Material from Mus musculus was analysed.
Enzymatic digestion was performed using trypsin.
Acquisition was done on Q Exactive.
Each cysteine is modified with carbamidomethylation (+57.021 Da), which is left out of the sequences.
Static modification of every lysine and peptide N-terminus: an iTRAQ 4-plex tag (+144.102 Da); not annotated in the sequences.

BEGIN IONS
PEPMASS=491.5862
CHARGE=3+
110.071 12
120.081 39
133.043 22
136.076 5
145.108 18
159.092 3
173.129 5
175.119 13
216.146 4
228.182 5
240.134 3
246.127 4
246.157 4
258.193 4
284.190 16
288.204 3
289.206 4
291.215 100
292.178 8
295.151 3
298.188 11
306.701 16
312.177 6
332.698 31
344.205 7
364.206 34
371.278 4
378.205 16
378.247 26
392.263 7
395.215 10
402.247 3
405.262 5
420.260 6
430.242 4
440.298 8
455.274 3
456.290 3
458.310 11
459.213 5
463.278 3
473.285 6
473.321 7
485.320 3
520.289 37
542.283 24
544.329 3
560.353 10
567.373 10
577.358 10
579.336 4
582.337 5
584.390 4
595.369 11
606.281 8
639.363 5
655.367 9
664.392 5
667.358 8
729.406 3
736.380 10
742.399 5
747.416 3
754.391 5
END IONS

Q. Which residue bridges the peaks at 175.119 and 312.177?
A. Gap of 137.058 observed, consistent with residue mass 137.059 for histidine (H).

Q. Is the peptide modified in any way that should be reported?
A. Yes. To be listed: oxidation on M8.

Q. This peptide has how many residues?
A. Its length is 10 residues.

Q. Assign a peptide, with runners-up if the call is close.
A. {"FLDFSLFM(ox)HR": "99%"}

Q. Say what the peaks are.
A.
120.081  F immonium
520.289  b3
542.283  y4-CH4SO
145.108  cleaved tag
175.119  y1
110.071  H immonium
395.215  y3-CH4SO
736.380  b5-H2O
655.367  y5-CH4SO
606.281  y4
667.358  b4
292.178  b1
312.177  y2
754.391  b5
459.213  y3
742.399  y6-CH4SO
405.262  b2
639.363  a4
295.151  y2-NH3

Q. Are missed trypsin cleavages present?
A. Zero missed sites.

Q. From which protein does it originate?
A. Monocarboxylate transporter 2 (Slc16a7, O70451), residues 235 to 244.